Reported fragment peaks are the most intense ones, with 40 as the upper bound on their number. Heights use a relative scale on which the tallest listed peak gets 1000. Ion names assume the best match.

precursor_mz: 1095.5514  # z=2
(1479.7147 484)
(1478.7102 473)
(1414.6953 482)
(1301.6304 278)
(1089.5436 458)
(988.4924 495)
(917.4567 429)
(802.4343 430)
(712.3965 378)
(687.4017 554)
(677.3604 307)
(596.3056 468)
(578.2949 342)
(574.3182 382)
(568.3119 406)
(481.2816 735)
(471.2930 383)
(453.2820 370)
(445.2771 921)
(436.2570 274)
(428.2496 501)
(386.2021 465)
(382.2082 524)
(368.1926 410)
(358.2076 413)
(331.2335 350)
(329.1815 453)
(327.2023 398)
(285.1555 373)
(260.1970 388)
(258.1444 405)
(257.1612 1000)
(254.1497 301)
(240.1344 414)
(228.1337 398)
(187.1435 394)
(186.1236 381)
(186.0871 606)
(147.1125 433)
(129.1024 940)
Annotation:
147.1125,y1 +K
260.1970,y2 +L
331.2335,y3 +A
445.2771,y4 +N
574.3182,y5 +E
687.4017,y6 +L
802.4343,y7 +D
917.4567,y8 +D
988.4924,y9 +A
1089.5436,y10 +T
1478.7102,y13 +LEM[Oxidation]
186.0871,b3 +GAG
285.1555,b4 +V
386.2021,b5 +T
712.3965,b8 +LNV
129.1024,y1-H2O
428.2496,y4-NH3
1414.6953,y13-CH4SO
368.1926,b5-H2O
481.2816,b6-H2O
596.3056,b7-NH3
257.1612,a4
358.2076,a5
228.1337,int. LN
240.1344,int. GVT-H2O
258.1444,int. GVT
327.2023,int. LNV
329.1815,int. TLN
1479.7147,y13+i
Top candidate: GAGVTLNVLEM[Oxidation]TADDLENALK, probability 99%
Modifications: oxidation on M11; Molecular formula: C92H156N24O35S; Mass error: -0.1 ppm; Share of listed intensity explained: 79%; Bond coverage: 14 of 20; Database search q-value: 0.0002; Precursor neutral mass: 2189.088 Da; Residues whose order the peaks leave open: G1-G3, L6-V8, L9-M11

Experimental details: Organism of origin: Mus musculus. Experimental condition: material: kidney mitochondrial membranes; genotype: wild type; health: healthy; time: age 4-5 weeks. The digestion used trypsin. Fragmentation: HCD; instrument: Q Exactive HF.